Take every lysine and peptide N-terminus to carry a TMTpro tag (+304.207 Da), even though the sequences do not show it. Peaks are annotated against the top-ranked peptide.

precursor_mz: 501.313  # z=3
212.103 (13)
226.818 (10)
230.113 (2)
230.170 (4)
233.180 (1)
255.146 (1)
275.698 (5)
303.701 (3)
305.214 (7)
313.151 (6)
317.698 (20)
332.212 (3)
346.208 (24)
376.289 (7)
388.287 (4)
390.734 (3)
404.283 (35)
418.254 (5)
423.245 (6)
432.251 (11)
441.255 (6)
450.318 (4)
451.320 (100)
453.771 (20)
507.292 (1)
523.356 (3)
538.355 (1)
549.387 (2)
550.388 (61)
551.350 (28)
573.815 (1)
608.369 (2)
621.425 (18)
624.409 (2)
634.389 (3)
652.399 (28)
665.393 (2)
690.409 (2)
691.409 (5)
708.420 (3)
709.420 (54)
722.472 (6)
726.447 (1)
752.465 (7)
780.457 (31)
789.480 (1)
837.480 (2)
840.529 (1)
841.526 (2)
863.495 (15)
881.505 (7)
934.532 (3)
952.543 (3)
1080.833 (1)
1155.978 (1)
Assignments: internal TGA-18 212.103 | internal TGA 230.113 | y2^2 275.698 | cleaved tag 305.214 | a1 376.289 | b1 404.283 | y1 451.320 | a2 523.356 | y2 550.388 | b2 551.350 | y3 621.425 | a3 624.409 | b3-18 634.389 | b3 652.399 | b4-18 691.409 | b4 709.420 | y4 722.472 | a5 752.465 | b5 780.457 | b6-18 863.495 | b6 881.505 | b7-18 934.532 | b7 952.543
Leading candidate: VFTGATAVK (confident)
PTMs: only the fixed ones
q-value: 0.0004
Neutral mass: 1500.917 Da
Order not shown by the fragments: none

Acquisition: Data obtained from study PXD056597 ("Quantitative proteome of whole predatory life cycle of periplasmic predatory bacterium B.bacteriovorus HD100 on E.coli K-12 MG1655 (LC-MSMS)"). The biological source of the sample is Bdellovibrio bacteriovorus HD100. Recorded for this sample: strain: HD100 and K-12 MG1655; material: cell pellet; genotype: wild type; medium: Ca/HEPES buffer. Enzymatic digestion was performed using trypsin. The measurements were made on Orbitrap Fusion Lumos.